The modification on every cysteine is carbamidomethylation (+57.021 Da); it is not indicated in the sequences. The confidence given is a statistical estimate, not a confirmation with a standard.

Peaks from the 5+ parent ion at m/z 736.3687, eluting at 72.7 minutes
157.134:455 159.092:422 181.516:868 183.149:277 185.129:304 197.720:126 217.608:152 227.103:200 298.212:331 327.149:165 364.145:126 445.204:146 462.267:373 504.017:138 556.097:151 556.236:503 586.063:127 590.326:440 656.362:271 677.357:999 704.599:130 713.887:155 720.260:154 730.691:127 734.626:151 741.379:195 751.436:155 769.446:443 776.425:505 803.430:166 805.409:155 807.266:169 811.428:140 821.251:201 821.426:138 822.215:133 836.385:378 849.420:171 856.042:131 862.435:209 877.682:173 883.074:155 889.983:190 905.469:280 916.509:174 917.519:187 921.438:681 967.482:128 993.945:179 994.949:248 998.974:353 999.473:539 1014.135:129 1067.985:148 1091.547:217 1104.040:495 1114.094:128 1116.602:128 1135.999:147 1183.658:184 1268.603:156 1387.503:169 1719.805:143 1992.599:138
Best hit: ALLAADTLFPEGSGQPLSADDRDFVWEVSQSLSR
Match probability: 0.90
Mods: none
Monoisotopic mass: 3676.8009 Da
Mass error: +1.7 ppm
Cleavages seen: 14 of 33
Measured neutral mass: 3676.807 Da
Residues the ladder does not order: A1-L2, A4-T7, P10-E11, G12-Q15, P16-L17, S18-V25, S31-R34
Ion assignments:
y4+	462.27
y5+	590.33
y6+	677.36
y7+	776.43
y8+	905.47
y9+	1091.55
y17++	998.97
y19++	1104.04
y23++	1268.60
y25+++	921.44
b2+	185.13
b3+	298.21
b7+	656.36
b8+	769.45
b9+	916.51
b8-H2O+	751.44
a2+	157.13
internal PE	227.10
internal PEGSGQ	556.24
imm. W	159.09
b9+ 13C	917.52
y17++ 13C	999.47

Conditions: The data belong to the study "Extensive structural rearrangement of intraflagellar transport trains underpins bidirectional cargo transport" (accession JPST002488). Material from Chlamydomonas reinhardtii was analysed. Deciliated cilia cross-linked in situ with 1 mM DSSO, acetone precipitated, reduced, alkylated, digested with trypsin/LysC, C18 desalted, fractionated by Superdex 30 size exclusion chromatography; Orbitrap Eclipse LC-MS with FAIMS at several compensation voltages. The sample: strain: CC-4422 (dhc1b-3, mt+); genotype: dhc1b-3 temperature-sensitive dynein-2 heavy chain mutant; material: cilia; treatment: 34 °C for 10 hours, in situ DSSO cross-linking; medium: Tris-acetate-phosphate (TAP); extract: DSSO cross-linked peptides, size exclusion chromatography fraction; fraction: SEC B2. Enzymatic digestion was performed using trypsin. Acquired on Orbitrap Eclipse.